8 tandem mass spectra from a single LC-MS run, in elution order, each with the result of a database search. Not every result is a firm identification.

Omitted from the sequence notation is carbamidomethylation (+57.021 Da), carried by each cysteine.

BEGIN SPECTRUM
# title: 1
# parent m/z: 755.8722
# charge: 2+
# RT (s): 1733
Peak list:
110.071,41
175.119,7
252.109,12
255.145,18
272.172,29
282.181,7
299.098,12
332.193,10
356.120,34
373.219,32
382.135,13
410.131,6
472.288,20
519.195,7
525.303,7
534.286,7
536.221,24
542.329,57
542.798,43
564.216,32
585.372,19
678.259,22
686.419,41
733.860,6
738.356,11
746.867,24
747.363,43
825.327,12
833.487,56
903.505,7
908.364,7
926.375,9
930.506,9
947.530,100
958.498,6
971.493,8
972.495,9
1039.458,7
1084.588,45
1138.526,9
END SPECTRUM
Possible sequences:
#1 N(-17.03)SNGAHNFTIVTPR, probability 0.35
#2 NSN(-17.03)GAHNFTIVTPR, probability 0.35
#3 other, probability 0.30
What each peak is, assuming the first:
110.071 immonium H
175.119 y1
252.109 int. HN
255.145 y2-17
272.172 y2
299.098 b3
356.120 b4
373.219 y3
410.131 b5-17
472.288 y4
534.286 y9-17^2+
536.221 a6
542.798 y9^2+
564.216 b6
585.372 y5
678.259 b7
686.419 y6
746.867 parent-18^2+
747.363 parent-17^2+
825.327 b8
833.487 y7
908.364 b9-18
926.375 b9
930.506 y8-17
947.530 y8
1039.458 b10
1084.588 y9
1138.526 b11

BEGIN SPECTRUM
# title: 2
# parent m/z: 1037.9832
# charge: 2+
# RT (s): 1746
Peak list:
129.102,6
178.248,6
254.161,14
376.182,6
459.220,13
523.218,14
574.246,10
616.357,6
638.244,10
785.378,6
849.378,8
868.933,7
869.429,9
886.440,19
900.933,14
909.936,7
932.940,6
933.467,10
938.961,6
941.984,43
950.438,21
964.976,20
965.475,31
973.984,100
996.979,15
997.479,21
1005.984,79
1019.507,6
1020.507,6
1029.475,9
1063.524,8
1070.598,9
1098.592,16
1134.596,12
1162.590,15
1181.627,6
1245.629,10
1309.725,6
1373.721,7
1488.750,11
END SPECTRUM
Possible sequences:
#1 RPGLM(+15.99)YTDLVM(+31.99)KDMNDK, probability 0.20
#2 RPGLM(+15.99)YTDLVMKDM(+31.99)NDK, probability 0.20
#3 other, probability 0.60
What each peak is, assuming the first:
129.102 y1-18
254.161 b2
376.182 y3
886.440 b8-64
950.438 b8
1005.984 parent-64^2+
1029.475 parent-17^2+
1063.524 b9
1098.592 b10-64
1134.596 a10
1162.590 b10

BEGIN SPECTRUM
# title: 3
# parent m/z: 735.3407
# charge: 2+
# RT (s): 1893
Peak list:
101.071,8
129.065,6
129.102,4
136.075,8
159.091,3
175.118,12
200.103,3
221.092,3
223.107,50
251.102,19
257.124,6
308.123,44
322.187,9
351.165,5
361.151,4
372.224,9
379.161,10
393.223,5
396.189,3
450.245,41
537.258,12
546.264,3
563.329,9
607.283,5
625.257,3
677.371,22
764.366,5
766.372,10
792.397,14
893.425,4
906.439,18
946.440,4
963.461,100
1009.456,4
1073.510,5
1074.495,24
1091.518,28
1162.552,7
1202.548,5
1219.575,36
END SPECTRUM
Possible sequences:
#1 SYGAQGNDNIGAFR, probability 0.99
What each peak is:
101.071 immonium Q
129.065 int. GA
136.075 immonium Y
175.118 y1
200.103 int. AQ
221.092 int. YG
223.107 a2
251.102 b2
257.124 int. GAQ
308.123 b3
322.187 y2
351.165 a4
361.151 b4-18
379.161 b4
393.223 y3
450.245 y4
537.258 y10-18^2+
546.264 y10^2+
563.329 y5
677.371 y6
792.397 y7
906.439 y8
946.440 y9-17
963.461 y9
1073.510 y10-18
1074.495 y10-17
1091.518 y10
1162.552 y11
1202.548 y12-17
1219.575 y12

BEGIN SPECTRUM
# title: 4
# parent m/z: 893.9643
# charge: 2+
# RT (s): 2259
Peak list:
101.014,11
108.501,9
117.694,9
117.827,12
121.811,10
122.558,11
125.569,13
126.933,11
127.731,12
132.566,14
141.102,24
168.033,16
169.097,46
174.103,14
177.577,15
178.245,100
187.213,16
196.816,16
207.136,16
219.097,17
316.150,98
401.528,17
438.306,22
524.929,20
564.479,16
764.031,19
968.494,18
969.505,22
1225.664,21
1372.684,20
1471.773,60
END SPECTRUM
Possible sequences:
#1 (+26.02)-KALVEQTGDKFEVPAE, probability 0.35
#2 other, probability 0.65
What each peak is:
219.097 y2
316.150 y3
438.306 b4
968.494 b9
969.505 b9 13C
1225.664 b11-18
1471.773 b13

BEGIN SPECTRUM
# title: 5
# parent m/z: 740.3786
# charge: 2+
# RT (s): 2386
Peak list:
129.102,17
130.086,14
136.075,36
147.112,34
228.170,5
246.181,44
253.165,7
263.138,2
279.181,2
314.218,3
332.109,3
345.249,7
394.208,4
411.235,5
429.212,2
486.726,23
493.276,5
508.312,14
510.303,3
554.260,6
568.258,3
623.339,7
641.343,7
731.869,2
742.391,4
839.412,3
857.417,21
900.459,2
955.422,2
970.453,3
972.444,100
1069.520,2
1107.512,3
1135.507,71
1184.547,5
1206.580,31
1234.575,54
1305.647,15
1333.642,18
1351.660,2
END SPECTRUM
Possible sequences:
#1 (+26.02)-IRDVMTDDYVVK, probability 0.80
#2 other, probability 0.20
What each peak is:
129.102 y1-18
130.086 y1-17
136.075 immonium Y
147.112 y1
228.170 y2-18
246.181 y2
263.138 int. YV
279.181 b2-17
332.109 int. TDD
345.249 y3
394.208 b3-17
411.235 b3
429.212 b7^2+
486.726 b8^2+
493.276 b4-17
508.312 y4
510.303 b4
568.258 b9^2+
623.339 y5
641.343 b5
731.869 parent-17^2+
742.391 b6
839.412 y7
857.417 b7
955.422 b8-17
970.453 y8
972.444 b8
1069.520 y9
1107.512 a9
1135.507 b9
1184.547 y10
1206.580 a10
1234.575 b10
1305.647 a11
1333.642 b11

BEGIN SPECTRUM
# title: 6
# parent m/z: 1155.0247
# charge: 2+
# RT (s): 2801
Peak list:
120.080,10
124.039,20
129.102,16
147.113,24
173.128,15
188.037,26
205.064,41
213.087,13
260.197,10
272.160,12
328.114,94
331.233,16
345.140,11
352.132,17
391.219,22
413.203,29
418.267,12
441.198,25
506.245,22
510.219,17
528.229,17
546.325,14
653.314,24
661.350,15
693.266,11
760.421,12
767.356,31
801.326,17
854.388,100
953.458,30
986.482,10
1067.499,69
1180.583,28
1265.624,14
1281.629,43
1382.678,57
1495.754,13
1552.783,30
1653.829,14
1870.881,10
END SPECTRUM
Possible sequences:
#1 GM(+15.99)FSGCTGLTTLNVSNFDTE(+14.02)K, probability 0.90
What each peak is:
120.080 immonium F
129.102 y1-18
147.113 y1
205.064 b2
272.160 y2-18
352.132 b3
391.219 y3
506.245 y4
653.314 y5
693.266 b7-64
767.356 y6
854.388 y7
953.458 y8
1067.499 y9
1180.583 y10
1281.629 y11
1382.678 y12
1495.754 y13
1552.783 y14
1653.829 y15
1870.881 y17

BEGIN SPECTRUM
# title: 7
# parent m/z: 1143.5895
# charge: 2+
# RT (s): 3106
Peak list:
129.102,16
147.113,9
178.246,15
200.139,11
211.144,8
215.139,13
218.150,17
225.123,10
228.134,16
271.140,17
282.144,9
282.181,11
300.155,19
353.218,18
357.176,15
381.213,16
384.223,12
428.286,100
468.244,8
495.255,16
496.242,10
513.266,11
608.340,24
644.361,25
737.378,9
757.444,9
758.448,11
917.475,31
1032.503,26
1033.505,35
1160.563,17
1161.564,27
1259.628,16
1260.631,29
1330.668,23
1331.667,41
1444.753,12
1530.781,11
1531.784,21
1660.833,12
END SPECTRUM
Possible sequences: none found

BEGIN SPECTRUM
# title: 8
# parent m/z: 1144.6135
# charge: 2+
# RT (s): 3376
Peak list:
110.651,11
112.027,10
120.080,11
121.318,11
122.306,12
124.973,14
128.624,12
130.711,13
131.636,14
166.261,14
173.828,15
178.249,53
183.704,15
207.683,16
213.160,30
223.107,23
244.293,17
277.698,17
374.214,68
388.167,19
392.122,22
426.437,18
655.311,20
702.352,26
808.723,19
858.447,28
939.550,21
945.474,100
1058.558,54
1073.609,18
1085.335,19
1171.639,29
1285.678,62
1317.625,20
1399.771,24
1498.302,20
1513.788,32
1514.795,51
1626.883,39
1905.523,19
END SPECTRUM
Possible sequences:
#1 VLTNSFLDLNLISK(+27.99)NVDAGAR, probability 0.90
What each peak is:
120.080 immonium F
213.160 b2
374.214 y4
702.352 y7
858.447 y8
945.474 y9
1058.558 y10
1171.639 y11
1285.678 y12
1513.788 y14
1514.795 y14 13C
1626.883 y15

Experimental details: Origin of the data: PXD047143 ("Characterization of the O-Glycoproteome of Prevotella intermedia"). Sample from Prevotella intermedia ATCC 25611 = DSM 20706. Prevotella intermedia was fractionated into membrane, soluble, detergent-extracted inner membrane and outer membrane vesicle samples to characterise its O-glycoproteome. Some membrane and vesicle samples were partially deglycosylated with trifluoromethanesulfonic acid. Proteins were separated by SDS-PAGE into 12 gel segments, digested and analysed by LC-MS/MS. The sample: strain: ATCC 25611. Proteins were cut into peptides with trypsin. Spectra were acquired on Orbitrap Fusion Lumos.